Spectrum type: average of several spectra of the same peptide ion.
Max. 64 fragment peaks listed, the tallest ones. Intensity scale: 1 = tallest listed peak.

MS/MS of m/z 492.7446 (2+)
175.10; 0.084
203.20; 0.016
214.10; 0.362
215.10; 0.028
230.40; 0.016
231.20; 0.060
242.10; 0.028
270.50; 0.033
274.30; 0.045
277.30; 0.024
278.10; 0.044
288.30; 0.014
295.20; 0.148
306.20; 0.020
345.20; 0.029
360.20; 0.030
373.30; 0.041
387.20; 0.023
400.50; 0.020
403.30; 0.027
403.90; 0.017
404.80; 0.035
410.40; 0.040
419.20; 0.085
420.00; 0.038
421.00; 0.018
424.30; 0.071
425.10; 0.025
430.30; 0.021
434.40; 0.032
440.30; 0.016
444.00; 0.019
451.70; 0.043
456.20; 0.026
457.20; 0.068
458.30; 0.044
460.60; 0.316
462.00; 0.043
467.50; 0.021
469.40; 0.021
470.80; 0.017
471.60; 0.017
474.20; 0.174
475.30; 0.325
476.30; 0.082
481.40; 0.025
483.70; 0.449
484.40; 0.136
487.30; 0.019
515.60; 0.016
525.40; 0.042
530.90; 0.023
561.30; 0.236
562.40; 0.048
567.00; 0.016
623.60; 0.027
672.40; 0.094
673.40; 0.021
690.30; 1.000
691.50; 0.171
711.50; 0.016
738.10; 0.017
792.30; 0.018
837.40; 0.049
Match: FM(+15.99)ETSVVR
Chance of being right: 0.99
Modifications: oxidation on M2 | Theoretical neutral mass: 983.4746 Da | Bond coverage: 7 of 7 | From protein: Probable prefoldin subunit 3 (SPAC3H8.07c, Q10143) | Protein positions: 41-48 | Species: Schizosaccharomyces pombe | Order taken from the database: none
Interpreted peaks: 690.30 = y(6)+ | 483.70 = p-H2O++ | 460.60 = y(4)+ | 561.30 = y(5)+ | 295.20 = b(2)+ | 672.40 = y(6)-H2O+ | 419.20 = y(7)++ | 175.10 = y(1)+ | 424.30 = b(3)+ | 837.40 = y(7)+ | 562.40 = y(5)+ iso1 | 274.30 = y(2)+ | 525.40 = b(4)+ | 373.30 = y(3)+ | 425.10 = b(3)+ iso1 | 277.30 = b(2)-H2O+

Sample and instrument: Species sampled: Schizosaccharomyces pombe. MS/MS fragmentation: CID. Fragment m/z values are accurate only to about 0.5.